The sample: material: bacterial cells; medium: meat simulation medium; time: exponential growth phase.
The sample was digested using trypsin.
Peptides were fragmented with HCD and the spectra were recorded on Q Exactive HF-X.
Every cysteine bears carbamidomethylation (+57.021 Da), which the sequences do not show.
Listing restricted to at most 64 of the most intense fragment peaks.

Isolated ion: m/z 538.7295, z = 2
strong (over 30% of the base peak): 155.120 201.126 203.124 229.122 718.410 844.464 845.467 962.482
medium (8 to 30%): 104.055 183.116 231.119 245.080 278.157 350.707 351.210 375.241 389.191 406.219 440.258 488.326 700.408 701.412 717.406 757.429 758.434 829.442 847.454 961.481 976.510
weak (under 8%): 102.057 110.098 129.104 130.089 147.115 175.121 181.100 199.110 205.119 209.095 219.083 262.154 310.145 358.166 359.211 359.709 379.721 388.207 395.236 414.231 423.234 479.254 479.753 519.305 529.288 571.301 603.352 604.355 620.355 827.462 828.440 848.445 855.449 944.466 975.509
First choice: M[Oxidation]FDFDETR
Posterior probability: 60%
Next best: anything else (40%)
Fragment ions:
Imm-M 104.06
y1 175.12